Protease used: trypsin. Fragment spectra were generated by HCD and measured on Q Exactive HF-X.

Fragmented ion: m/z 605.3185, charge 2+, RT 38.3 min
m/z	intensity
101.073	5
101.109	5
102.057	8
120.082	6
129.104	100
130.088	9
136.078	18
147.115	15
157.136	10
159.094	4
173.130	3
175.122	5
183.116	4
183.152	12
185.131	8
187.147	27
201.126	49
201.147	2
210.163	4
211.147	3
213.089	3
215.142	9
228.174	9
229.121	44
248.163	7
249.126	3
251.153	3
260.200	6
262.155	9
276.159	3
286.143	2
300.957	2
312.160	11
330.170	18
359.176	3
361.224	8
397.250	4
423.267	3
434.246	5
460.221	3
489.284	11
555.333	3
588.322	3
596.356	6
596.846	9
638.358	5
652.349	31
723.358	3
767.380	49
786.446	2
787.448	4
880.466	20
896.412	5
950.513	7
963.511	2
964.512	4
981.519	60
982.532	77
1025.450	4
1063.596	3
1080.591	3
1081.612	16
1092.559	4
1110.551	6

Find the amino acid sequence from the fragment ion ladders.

For the precursor at m/z 605.3185 in charge state 2+, the neutral mass is 1208.622 Da.

y-ion series, C-terminus onward, starting at 19.018 (water plus a proton):
y1 175.122: +156.104 = R
y2 262.155: +87.033 = S
y3 361.224: +99.069 = V
y4 489.284: +128.060 = Q
y5 652.349: +163.065 = Y
y6 767.380: +115.031 = D
y7 880.466: +113.086 = L/I
y8 981.519: +101.053 = T
y9 1110.551: +129.032 = E
What is left from the last y ion to MH+: 99.08 = V

b series, reading in from the N-terminus, initial value a proton (1.007):
b2 229.121: +228.114 = maybe D + L/I, or E + V; order not shown
b3 330.170: +101.049 = T

Spectrum assigned to VETLDYQVSR (calc. 1208.604 Da). Telling L from I takes more than these masses.

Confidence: firm
Matched peaks:
101.073  immonium Q
102.057  immonium E
136.078  immonium Y
175.122  y1
187.147  int(TL-CO)
201.126  a2
215.142  int(TL)
229.121  b2
262.155  y2
312.160  b3-H2O
330.170  b3
361.224  y3
489.284  y4
652.349  y5
767.380  y6
880.466  y7
963.511  y8-H2O
981.519  y8
1110.551  y9